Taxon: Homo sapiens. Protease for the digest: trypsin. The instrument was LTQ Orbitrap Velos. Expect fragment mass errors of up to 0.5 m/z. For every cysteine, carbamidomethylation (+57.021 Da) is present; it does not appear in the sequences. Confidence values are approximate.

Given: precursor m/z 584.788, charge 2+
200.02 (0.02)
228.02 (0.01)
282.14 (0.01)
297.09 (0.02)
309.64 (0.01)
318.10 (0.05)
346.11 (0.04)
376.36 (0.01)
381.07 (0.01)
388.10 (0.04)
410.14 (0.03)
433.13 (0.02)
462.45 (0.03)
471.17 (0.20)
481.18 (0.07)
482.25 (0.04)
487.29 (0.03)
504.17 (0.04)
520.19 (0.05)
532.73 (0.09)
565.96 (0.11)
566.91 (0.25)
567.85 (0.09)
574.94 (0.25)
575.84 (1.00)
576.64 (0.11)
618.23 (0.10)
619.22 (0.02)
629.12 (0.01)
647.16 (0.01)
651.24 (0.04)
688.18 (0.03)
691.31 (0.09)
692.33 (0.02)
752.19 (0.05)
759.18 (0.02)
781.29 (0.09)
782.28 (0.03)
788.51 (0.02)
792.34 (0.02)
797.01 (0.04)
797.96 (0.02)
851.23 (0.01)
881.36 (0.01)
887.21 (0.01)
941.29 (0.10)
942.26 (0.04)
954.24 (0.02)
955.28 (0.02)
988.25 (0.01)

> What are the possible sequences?
NLCYHAQTR[Label:13C(6)]
Match confidence: confident, 98%

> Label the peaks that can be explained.
a2 (200.02) | y2 (282.14) | b3 (388.10) | y3 (410.14) | y7^2 (471.17) | y4 (481.18) | precursor-H2O^2 (575.84) | y5 (618.23) | y5 isotope (619.22) | b5 (688.18) | b6 (759.18) | y6 (781.29) | y6 isotope (782.28) | y7 (941.29) | y7 isotope (942.26)

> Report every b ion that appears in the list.
b3, b5 and b6.

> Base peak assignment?
m/z 575.84 is labelled precursor-H2O^2, which refers to the whole peptide after loss of water.

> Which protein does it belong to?
E3 ubiquitin-protein ligase HUWE1 (HUWE1, Q7Z6Z7), residues 3211 to 3219.